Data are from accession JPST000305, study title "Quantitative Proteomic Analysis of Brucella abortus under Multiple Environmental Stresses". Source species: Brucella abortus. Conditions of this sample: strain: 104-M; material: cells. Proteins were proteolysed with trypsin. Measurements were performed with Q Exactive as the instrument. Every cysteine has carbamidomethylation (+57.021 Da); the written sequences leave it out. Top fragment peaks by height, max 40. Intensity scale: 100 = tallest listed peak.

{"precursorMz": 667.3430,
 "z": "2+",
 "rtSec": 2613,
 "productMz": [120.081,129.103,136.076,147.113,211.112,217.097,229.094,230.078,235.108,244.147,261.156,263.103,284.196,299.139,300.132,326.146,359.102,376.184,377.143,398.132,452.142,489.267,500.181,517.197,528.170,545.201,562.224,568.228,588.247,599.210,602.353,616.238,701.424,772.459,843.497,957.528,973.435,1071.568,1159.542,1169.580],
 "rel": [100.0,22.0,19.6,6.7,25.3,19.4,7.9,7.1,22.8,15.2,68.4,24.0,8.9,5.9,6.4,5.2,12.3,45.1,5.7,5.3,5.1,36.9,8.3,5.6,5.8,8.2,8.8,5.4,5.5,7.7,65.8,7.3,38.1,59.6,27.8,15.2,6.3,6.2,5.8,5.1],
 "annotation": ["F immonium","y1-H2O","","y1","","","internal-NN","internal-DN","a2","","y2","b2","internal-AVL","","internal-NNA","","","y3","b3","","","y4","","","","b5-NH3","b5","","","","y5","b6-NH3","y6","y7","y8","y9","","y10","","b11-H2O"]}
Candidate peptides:
  FDNNAAVLIDNK (99%)
Theoretical neutral mass: 1332.6674 Da; Explained intensity: 79%; Bonds covered: 10 of 11; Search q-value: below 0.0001; Protein: Large ribosomal subunit protein uL14 (rplN, Q57CR8); Neutral mass: 1332.671 Da